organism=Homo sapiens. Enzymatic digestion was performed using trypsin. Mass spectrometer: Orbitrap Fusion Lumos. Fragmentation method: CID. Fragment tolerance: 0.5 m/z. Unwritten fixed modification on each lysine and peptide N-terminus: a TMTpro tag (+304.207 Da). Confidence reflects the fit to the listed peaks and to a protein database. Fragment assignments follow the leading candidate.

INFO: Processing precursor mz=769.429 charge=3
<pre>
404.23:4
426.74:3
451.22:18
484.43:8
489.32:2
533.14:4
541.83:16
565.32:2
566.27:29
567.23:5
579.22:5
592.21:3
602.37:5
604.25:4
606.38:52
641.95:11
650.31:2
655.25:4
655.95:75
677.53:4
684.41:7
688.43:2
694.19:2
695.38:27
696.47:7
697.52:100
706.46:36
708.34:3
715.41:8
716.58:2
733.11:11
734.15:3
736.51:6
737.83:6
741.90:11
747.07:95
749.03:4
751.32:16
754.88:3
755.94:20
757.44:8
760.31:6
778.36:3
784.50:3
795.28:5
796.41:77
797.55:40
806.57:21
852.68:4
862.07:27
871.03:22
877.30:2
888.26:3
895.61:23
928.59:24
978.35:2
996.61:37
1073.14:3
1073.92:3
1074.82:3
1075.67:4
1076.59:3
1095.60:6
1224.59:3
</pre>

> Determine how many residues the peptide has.
15 residues.

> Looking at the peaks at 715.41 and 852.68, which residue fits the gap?
The separation is 137.27, consistent with histidine (H) at residue mass 137.06.

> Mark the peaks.
451.22  y1
566.27  y2
695.38  y3
796.41  y4
895.61  y5
996.61  y6
1095.60  y7
1224.59  y8
489.32  b2
602.37  b3
715.41  b4
852.68  b5
484.43  b6 2+
541.83  b7 2+
606.38  b8 2+
655.95  b9 2+
706.46  b10 2+
755.94  b11 2+
806.57  b12 2+
871.03  b13 2+
928.59  b14 2+
778.36  y4-H2O
747.07  b11-H2O 2+
862.07  b13-H2O 2+
697.52  b10-H2O 2+ or b4-H2O
567.23  y2 isotope
696.47  y3 isotope
716.58  b4 isotope
797.55  y4 isotope

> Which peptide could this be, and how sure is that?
{"ALILHDDEVTVTEDK": "99%"}